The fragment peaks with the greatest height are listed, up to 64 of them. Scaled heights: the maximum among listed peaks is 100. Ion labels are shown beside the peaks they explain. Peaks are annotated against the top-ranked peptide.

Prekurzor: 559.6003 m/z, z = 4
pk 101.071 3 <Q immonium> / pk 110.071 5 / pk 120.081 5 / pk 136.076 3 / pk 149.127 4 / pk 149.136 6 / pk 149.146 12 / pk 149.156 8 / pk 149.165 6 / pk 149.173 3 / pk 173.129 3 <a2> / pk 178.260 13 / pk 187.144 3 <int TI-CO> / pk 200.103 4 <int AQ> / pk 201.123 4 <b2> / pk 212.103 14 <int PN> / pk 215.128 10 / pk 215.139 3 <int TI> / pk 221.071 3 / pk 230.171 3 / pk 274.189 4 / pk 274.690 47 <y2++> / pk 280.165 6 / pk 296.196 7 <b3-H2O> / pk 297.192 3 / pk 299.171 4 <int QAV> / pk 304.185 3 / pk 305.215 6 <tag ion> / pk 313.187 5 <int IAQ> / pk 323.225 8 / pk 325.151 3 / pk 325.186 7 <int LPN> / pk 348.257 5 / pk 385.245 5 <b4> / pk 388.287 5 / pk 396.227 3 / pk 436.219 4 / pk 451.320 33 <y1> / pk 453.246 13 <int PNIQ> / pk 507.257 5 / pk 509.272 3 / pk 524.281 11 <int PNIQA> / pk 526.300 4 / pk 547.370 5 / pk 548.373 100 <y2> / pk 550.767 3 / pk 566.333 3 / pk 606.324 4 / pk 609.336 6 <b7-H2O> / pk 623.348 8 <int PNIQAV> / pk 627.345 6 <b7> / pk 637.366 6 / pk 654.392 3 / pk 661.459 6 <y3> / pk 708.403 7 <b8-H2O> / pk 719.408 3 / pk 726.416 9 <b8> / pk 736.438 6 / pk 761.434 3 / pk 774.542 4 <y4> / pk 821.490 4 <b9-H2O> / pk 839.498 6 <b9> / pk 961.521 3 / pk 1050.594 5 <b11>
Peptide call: VTIAQGGVLPNIQAVLLPK[+304.2071] (firm)
Mods: a TMTpro tag on K19
Elemental formula: C97[13C]7H180N24[15N]2O27
Theoretical neutral mass: 2234.3687 Da
Intensity explained: 66%

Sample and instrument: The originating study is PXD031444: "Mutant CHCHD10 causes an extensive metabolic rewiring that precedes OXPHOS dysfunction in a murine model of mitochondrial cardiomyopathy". organism=Mus musculus. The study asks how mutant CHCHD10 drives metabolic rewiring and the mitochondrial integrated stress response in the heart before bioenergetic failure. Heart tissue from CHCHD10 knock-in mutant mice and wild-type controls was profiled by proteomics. The protease here was trypsin. The fragmentation method was HCD, and the measurements were made on Orbitrap Fusion Lumos.